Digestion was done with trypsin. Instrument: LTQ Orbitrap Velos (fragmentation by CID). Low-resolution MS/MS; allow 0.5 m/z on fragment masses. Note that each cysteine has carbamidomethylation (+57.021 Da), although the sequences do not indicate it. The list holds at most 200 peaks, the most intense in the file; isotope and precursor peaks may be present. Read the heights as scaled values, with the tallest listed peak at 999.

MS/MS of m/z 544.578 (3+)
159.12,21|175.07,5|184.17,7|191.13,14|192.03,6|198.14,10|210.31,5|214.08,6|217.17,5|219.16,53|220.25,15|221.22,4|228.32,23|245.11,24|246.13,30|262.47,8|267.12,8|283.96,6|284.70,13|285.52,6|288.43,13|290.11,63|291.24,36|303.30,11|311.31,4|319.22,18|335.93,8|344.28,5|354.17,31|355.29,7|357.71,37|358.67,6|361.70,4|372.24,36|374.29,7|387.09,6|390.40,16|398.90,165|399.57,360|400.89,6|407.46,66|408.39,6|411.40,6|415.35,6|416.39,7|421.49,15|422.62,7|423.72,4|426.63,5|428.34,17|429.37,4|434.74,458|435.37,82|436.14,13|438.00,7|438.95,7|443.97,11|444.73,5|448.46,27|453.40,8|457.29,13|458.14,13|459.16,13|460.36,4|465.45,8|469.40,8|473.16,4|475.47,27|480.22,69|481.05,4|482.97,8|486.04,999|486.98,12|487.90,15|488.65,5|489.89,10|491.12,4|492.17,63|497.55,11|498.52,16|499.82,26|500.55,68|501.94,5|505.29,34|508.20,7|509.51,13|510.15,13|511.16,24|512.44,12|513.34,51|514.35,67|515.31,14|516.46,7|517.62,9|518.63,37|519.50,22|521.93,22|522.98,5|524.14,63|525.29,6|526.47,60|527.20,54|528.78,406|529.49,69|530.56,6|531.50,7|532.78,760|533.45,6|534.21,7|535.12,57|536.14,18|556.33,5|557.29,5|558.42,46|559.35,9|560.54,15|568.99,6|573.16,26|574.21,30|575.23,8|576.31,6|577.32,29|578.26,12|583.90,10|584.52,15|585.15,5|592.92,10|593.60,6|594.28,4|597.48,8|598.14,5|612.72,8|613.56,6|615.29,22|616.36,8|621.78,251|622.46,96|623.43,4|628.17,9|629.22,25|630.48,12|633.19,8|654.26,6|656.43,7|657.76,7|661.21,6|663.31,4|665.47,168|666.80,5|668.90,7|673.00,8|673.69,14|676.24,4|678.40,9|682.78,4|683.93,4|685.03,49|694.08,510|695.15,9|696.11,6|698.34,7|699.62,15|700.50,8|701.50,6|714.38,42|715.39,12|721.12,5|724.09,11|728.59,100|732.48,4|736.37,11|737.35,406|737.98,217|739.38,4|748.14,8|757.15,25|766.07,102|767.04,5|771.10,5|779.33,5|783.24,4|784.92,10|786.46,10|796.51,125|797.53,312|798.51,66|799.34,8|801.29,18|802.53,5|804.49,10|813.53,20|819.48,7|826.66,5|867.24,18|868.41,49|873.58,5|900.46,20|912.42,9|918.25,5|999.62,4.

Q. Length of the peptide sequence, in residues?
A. 15 amino acid residues.

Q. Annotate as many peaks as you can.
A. b3+ (246.13), b5-H2O+ (372.24), y7++ (407.46), y5+ (577.32), y5+ isotope (578.26), b7-H2O+ (615.29), b7-H2O+ isotope (616.36), y10++ (621.78), y11++ (665.47), y12++ (694.08), y6+ (714.38), y6+ isotope (715.39), y13++ (737.35), y14++ (766.07), y7-NH3+ (796.51)

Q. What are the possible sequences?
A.
* TGSGSWGWVHEESGR | firm

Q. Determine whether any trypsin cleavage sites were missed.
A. Zero.

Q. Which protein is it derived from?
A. Uncharacterized protein (BN1708_008851, A0A0G4N8G8), residues 115 to 129; the same sequence is also encoded elsewhere (other genes: 4).